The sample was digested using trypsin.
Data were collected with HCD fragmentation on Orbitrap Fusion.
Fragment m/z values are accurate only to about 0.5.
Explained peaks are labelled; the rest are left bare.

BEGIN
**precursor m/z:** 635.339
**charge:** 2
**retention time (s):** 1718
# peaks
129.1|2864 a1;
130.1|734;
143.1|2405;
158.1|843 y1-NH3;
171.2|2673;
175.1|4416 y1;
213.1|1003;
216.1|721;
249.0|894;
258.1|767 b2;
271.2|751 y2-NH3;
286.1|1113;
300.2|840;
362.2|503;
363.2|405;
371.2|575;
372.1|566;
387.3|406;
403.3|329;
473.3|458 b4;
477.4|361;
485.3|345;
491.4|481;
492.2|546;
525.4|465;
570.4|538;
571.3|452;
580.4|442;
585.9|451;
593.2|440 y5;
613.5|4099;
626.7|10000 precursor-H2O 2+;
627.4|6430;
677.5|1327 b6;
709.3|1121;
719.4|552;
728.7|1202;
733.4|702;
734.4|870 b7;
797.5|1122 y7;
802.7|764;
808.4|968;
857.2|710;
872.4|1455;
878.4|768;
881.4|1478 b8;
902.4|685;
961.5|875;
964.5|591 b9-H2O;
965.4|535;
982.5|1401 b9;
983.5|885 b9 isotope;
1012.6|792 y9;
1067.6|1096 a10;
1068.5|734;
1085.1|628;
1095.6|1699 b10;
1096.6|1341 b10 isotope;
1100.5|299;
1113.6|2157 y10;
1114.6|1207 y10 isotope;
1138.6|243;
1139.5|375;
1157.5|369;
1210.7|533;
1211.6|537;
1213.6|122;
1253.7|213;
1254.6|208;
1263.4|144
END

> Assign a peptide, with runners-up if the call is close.
RTSQGFGFTLR
Est. probability: 99%
Alternative assignments: none in contention

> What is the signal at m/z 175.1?
m/z 175.1 = y1; the last residue (R), charge 1+.

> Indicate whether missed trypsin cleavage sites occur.
Missed sites: 1, after R1.

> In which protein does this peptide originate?
Rho GTPase-activating protein 21 (Arhgap21, Q6DFV3), residues 61 to 71.